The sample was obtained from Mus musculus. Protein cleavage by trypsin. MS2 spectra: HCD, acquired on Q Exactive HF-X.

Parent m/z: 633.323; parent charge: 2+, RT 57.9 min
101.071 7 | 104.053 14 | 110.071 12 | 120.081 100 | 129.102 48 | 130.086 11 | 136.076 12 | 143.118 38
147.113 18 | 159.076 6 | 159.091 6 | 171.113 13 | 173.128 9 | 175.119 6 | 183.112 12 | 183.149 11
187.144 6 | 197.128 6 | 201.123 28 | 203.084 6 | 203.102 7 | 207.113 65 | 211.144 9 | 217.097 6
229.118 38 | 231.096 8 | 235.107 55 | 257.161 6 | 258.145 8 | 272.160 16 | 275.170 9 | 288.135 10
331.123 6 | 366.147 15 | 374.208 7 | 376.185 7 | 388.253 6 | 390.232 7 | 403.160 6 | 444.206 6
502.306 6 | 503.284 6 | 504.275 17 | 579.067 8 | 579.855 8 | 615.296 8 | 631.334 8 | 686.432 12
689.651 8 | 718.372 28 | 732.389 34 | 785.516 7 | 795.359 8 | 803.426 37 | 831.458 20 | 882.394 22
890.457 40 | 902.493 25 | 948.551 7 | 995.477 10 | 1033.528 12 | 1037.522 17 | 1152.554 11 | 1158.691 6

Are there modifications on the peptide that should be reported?
No, there is none to report.

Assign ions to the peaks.
  147.113 y1
  390.232 y4
  504.275 y5
  732.389 y7
  803.426 y8
  890.457 y9
  1037.522 y10
  1152.554 y11
  229.118 b2
  376.185 b3
  129.102 y1-H2O
  130.086 y1-NH3
  201.123 a2
  258.145 internal SAV
  120.081 Imm-F

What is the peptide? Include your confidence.
LDFSAVENGSVK (99%)
Probable co-eluting peptide: SFMALSQDIQK, charge 2, m/z 634.32; its peaks: b2 235.107, y2 275.170, b3 366.147, y3 388.253, y4 503.284, y6 718.372, y7 831.458, y8 902.493, y9 1033.528